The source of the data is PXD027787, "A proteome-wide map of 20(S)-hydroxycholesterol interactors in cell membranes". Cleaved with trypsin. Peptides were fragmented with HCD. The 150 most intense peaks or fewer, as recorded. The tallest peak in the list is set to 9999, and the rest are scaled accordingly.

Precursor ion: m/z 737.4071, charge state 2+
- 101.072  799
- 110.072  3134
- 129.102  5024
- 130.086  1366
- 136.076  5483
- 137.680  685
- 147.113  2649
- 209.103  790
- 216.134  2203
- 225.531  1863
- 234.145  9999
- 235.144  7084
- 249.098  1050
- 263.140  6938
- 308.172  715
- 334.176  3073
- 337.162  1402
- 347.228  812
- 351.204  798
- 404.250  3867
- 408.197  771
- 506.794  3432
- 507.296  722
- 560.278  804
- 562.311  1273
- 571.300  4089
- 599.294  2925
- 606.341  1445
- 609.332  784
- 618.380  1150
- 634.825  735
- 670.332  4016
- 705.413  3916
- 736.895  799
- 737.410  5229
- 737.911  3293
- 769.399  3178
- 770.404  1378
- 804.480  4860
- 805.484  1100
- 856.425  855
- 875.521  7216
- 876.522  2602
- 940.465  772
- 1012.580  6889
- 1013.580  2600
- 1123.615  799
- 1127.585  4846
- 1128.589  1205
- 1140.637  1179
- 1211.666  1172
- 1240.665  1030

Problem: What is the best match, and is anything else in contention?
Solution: VYAQHAVSTLGISK (0.99)

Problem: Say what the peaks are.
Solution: [(101.072, "imm Q"), (110.072, "imm H"), (129.102, "y1-H2O"), (130.086, "y1-NH3"), (136.076, "imm Y"), (147.113, "y1"), (209.103, "HA internal"), (216.134, "y2-H2O"), (234.145, "y2"), (235.144, "a2"), (263.140, "b2"), (308.172, "HAV internal"), (334.176, "b3"), (337.162, "AQH internal"), (347.228, "y3"), (404.250, "y4"), (408.197, "AQHA internal"), (506.794, "y10²⁺"), (507.296, "y10²⁺+i"), (562.311, "y11-NH3²⁺"), (571.300, "a5"), (599.294, "b5"), (606.341, "y12²⁺"), (618.380, "y6"), (670.332, "b6"), (705.413, "y7"), (737.410, "precursor²⁺"), (737.911, "precursor²⁺+i"), (769.399, "b7"), (770.404, "b7+i"), (804.480, "y8"), (805.484, "y8+i"), (856.425, "b8"), (875.521, "y9"), (876.522, "y9+i"), (1012.580, "y10"), (1013.580, "y10+i"), (1123.615, "y11-NH3"), (1127.585, "b11"), (1128.589, "b11+i"), (1140.637, "y11"), (1211.666, "y12"), (1240.665, "b12")]

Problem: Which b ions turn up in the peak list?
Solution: b2, b3, b5, b6, b7, b8, b11 and b12.

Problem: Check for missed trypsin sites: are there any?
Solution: Missed cleavages: none.